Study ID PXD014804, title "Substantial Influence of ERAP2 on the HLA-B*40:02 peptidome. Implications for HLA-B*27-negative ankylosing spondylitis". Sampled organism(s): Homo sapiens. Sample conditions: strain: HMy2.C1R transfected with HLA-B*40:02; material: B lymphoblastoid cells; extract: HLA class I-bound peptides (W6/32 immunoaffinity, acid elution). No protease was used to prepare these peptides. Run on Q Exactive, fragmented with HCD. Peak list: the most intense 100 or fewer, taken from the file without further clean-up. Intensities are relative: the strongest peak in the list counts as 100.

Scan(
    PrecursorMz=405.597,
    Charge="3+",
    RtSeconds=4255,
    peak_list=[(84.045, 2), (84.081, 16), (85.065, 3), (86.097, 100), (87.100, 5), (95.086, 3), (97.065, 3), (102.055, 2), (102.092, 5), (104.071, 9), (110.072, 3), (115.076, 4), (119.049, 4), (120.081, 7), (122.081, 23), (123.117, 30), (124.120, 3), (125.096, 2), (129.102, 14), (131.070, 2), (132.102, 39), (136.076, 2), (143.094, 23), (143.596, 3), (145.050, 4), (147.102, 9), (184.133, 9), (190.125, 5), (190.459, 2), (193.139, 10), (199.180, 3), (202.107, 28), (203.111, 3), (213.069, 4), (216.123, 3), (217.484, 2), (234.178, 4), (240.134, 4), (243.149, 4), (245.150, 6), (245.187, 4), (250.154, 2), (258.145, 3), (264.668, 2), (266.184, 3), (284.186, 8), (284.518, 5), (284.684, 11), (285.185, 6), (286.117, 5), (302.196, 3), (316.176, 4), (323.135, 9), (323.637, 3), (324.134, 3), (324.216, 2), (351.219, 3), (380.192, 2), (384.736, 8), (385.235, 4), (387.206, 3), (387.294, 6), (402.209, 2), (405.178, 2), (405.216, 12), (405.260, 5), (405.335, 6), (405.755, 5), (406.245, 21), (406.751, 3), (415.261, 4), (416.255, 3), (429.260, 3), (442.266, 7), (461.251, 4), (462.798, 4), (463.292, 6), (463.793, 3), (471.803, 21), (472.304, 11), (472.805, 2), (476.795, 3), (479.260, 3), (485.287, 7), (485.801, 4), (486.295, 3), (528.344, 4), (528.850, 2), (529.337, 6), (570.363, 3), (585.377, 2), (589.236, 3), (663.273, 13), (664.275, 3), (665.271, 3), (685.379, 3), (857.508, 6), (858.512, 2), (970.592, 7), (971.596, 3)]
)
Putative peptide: KEAIKSSLIIL (very strong)
PTMs: none
Chemical formula: C56H103N13O16
Calculated mass: 1213.7646 Da
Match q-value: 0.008
Protein: Proteasome subunit alpha type-5 (PSMA5, P28066)
Protein's organism: Homo sapiens
Peak labels:
y1 132.102
y2 245.187
b2 258.145
b4 442.266
b5 570.363
b8 857.508
b8++ 429.260
b9 970.592
b9++ 485.801
b2-H2O 240.134
b9-H2O++ 476.795
immonium E-H2O 84.045
immonium K-NH3 84.081
immonium L/I 86.097
immonium E 102.055
immonium L/I isotope 87.100
b8 isotope 858.512
b9 isotope 971.596